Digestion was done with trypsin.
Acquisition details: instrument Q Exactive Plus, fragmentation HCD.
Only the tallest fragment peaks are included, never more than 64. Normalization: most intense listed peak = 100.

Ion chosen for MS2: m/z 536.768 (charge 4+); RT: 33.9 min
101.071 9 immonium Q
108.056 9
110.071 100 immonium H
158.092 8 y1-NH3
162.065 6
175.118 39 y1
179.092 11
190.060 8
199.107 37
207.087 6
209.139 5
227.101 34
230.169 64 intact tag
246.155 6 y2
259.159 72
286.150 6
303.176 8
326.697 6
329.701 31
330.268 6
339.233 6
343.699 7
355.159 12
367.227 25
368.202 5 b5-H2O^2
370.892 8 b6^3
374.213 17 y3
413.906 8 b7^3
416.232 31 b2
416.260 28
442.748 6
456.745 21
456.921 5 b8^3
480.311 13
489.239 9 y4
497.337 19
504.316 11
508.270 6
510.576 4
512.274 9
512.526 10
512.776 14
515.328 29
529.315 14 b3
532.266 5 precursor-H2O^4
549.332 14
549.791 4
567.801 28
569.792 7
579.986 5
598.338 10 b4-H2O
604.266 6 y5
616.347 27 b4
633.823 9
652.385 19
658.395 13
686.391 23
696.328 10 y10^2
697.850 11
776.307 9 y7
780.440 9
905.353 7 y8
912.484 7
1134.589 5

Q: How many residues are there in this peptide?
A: Its length is 15 residues.

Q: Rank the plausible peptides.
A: (+229.16)-ADLSHK(+229.16)EEGDDDQAR
Confidence in the match: almost certain, 99%

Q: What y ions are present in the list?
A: y1, y2, y3, y4, y5, y7, y8 and y10.

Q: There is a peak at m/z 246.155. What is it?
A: m/z 246.155: y2, the last 2 residues (AR), charge 1+.

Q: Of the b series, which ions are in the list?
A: b2, b3, b4, b6, b7 and b8.